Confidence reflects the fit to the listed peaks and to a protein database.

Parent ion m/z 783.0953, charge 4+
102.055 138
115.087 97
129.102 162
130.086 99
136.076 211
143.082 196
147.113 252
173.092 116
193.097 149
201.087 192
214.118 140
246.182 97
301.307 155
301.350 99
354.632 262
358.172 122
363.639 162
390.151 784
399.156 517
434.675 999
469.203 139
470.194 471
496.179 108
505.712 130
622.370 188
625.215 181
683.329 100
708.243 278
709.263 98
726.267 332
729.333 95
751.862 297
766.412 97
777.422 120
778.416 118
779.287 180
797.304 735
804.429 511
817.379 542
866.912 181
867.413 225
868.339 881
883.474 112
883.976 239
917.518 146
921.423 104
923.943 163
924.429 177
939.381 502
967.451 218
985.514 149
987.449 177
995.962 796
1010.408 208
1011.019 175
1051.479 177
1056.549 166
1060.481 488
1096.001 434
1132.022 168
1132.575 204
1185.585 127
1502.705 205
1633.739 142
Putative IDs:
#1 HDNEETAAAAEGSNVMSTEEATFDRGYVK - 0.99
Mods: none
Theoretical neutral mass: 3128.3629 Da
Explained intensity: 80%
Cleavages seen: 19 of 28
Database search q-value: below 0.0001
Source protein: Syndetin (Vps50, Q8CI71)
Protein positions: 349-377
Organism: Mus musculus
Measured neutral mass: 3128.352 Da
Fragment matches: 147.113 y1, 246.182 y2, 622.370 y5, 985.514 y8, 1056.549 y9, 1185.585 y10, 1502.705 y13, 751.862 y13 2+, 1633.739 y14, 817.379 y14 2+, 866.912 y15 2+, 923.943 y16 2+, 967.451 y17 2+, 995.962 y18 2+, 1060.481 y19 2+, 1096.001 y20 2+, 496.179 b4, 625.215 b5, 726.267 b6, 363.639 b6 2+, 797.304 b7, 399.156 b7 2+, 868.339 b8, 434.675 b8 2+, 939.381 b9, 470.194 b9 2+, 1010.408 b10, 505.712 b10 2+, 129.102 y1-H2O, 130.086 y1-NH3, 987.449 y18-NH3 2+, 1051.479 y19-H2O 2+, 354.632 b6-H2O 2+, 779.287 b7-H2O, 390.151 b7-H2O 2+, 115.087 int AA-CO, 143.082 int AA, 173.092 int TA, 201.087 int AE, 214.118 int NV, 358.172 int GSNV, 102.055 imm E, 136.076 imm Y, 867.413 y15 2+ 13C

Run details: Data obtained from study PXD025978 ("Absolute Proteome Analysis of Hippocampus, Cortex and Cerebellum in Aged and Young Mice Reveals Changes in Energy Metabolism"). The sample under study is from Mus musculus. Sample conditions: strain: C57BL/10J; extract: SDS lysate, MED FASP LysC and trypsin digest. Proteins were digested with trypsin. The instrument in this experiment was Q Exactive HF; ions were fragmented by HCD.